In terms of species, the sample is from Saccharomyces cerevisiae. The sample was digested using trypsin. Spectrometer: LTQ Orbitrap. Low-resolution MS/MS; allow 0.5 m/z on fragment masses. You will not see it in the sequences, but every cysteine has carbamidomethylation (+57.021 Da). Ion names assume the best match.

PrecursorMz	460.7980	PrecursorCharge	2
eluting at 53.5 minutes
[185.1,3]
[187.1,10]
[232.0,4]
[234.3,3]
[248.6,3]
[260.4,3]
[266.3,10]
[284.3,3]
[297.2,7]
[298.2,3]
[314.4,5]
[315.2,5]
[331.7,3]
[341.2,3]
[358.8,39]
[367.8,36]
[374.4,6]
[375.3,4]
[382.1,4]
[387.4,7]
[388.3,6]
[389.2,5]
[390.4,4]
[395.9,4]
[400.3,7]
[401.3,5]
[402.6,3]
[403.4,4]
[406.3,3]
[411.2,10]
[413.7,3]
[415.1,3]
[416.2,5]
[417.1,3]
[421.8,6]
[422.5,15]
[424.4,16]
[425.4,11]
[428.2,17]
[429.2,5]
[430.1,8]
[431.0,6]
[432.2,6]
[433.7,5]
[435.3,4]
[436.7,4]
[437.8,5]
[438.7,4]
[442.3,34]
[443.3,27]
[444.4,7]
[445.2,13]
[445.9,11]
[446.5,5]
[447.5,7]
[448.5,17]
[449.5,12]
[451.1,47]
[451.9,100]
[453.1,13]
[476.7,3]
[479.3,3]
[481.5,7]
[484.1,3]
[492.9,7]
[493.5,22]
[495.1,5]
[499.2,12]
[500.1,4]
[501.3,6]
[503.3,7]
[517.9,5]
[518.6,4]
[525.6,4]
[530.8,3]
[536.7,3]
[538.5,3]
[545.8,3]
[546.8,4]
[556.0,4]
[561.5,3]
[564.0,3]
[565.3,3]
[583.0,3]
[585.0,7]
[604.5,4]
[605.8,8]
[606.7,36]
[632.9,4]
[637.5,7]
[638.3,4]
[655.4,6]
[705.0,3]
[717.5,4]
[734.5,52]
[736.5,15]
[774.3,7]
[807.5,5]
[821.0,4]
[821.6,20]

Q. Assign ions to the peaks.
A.
ion	m/z
b(2)	187.1
y(2)	266.3
b(3)-H2O	297.2
b(3)	315.2
y(7)++	367.8
b(4)-NH3 or y(8)++	411.2
y(4)	422.5
b(4)	428.2
b(4) isotope	429.2
prec-H2O++	451.9
y(5)	493.5
b(5)	499.2
b(5) isotope	500.1
y(6)	606.7
b(7)-H2O	637.5
b(7)	655.4
y(7)	734.5
y(8)	821.6

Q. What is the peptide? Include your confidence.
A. VSQIAGVLK(+6.02) - near certain